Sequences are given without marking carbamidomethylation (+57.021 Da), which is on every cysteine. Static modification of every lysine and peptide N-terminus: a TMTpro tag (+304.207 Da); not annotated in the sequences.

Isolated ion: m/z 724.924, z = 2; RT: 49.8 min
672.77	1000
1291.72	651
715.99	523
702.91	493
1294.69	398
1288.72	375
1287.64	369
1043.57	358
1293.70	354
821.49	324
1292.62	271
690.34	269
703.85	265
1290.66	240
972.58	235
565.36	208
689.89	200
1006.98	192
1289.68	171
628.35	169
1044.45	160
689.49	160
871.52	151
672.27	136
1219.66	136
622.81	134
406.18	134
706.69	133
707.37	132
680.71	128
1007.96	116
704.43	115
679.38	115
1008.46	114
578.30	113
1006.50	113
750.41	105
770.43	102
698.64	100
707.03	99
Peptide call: TATTAAPALTAR - 99%
Modifications: only the fixed ones
Monoisotopic mass: 1447.8319 Da
Matched intensity: 26%
Bond coverage: 6 of 11
Taxon: Streptomyces formicae
Observed mass: 1447.833 Da
Order taken from the database: P7-R12
Fragment matches:
precursor-18(2+)	715.99
y11	1043.57
b6	821.49
y10	972.58
y6	628.35
y11 iso1	1044.45
y9	871.52
b1	406.18
b4	679.38
b3	578.30
b5	750.41
y8	770.43

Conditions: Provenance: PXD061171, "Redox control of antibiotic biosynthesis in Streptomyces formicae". Sample origin: Streptomyces formicae. Recorded for this sample: material: whole-cell biomass; medium: SFM agar; time: 5 days growth. Proteins were cut into peptides with trypsin. Instrument: Orbitrap Eclipse, CID. MS2 resolution: low (0.5 m/z tolerance).